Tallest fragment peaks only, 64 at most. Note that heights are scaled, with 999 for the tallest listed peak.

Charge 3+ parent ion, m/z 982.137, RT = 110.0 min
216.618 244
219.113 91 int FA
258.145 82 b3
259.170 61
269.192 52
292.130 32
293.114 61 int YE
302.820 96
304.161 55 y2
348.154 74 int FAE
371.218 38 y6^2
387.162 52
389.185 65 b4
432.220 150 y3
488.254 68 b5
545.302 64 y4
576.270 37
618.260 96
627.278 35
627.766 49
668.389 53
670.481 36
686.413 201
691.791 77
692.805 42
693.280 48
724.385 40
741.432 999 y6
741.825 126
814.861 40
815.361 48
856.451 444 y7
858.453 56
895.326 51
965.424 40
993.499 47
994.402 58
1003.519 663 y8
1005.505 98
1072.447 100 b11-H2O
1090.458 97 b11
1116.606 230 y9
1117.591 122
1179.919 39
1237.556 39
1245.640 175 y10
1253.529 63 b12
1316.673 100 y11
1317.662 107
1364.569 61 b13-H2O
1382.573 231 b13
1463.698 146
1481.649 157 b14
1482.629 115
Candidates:
#1 TVGMVAGDEETYEVFAELFDPVIQER: 0.99
Matched intensity: 63% | Cleavages seen: 16 of 25 | From protein: Creatine kinase U-type, mitochondrial (Ckmt1, P30275) | Residues: 105-130 | Residues whose order the peaks leave open: T1-G3, A6-T11, P21-V22, E25-R26

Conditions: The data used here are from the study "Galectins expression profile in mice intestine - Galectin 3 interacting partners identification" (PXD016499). The sample was taken from Mus musculus. Experimental condition: strain: C57BL/6; material: jejunum enterocytes. The sample was digested using trypsin. Fragmentation = HCD.